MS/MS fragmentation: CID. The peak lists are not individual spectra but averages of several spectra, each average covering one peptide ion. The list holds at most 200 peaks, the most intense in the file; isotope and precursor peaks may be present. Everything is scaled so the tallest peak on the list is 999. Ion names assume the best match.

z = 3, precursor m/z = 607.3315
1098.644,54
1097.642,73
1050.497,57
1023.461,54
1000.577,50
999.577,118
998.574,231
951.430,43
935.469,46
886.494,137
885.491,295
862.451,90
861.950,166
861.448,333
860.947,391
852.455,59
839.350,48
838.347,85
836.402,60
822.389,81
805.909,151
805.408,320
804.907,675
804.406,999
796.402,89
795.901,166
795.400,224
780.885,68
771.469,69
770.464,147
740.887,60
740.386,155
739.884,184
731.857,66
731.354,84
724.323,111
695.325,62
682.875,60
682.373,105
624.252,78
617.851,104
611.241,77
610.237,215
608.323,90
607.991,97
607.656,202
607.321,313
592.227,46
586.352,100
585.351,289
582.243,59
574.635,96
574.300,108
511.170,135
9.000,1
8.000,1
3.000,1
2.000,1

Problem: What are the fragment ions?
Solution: int. EDEH = 511.170 | y15+++ = 574.300 | y15+++ 13C = 574.635 | y5 = 585.351 | y5 13C = 586.352 | parent+++ = 607.321 | parent+++ 13C = 607.656 | parent+++ 13C2 = 607.991 | parent+++ 13C3 = 608.323 | y11++ = 617.851 | y12++ = 682.373 | y12++ 13C = 682.875 | y13++ = 739.884 | y13++ 13C = 740.386 | y13++ 13C2 = 740.887 | y7 = 770.464 | y7 13C = 771.469 | b14++ = 780.885 | y14-H2O++ = 795.400 | y14-H2O++ 13C = 795.901 | y14-H2O++ 13C2 = 796.402 | y14++ = 804.406 | y14++ 13C = 804.907 | y14++ 13C2 = 805.408 | y14++ 13C3 = 805.909 | b7 = 822.389 | y15++ = 860.947 | y15++ 13C = 861.448 | y15++ 13C2 = 861.950 | y15++ 13C3 = 862.451 | y8 = 885.491 | y8 13C = 886.494 | b8 = 935.469 | y9 = 998.574 | y9 13C = 999.577 | y9 13C2 = 1000.577 | b9 = 1050.497 | y10 = 1097.642 | y10 13C = 1098.644

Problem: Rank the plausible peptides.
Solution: VIEDEHVIN(deam)GKPVEIK, confident, 99%